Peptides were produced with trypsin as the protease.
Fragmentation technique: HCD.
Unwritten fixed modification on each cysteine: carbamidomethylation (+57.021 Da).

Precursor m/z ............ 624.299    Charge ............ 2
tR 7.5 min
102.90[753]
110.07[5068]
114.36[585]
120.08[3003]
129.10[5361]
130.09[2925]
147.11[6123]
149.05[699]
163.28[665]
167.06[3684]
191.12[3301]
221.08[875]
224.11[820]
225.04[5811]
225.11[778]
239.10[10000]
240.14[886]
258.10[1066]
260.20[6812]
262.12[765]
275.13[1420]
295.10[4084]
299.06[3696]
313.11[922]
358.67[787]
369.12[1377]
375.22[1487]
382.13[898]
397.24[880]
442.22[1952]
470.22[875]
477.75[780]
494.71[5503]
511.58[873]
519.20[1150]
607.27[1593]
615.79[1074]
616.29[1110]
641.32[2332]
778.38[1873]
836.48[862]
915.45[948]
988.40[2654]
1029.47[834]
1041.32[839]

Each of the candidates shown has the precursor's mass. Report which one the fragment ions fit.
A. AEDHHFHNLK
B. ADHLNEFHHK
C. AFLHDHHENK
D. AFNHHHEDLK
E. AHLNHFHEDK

It's D: AFNHHHEDLK.

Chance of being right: 99%
Assigned peaks: 260.20 = y2 | 147.11 = y1 | 494.71 = b8^2 | 129.10 = y1-18 | 110.07 = immonium H | 191.12 = a2 | 120.08 = immonium F | 130.09 = y1-17 | 988.40 = b8 | 641.32 = y5 | 442.22 = a4 | 778.38 = y6 | 607.27 = b5 | 375.22 = y3 | 275.13 = internal HH | 519.20 = internal HHED | 615.79 = precursor-17^2 | 915.45 = y7 | 382.13 = internal HED | 470.22 = b4 | 262.12 = internal FN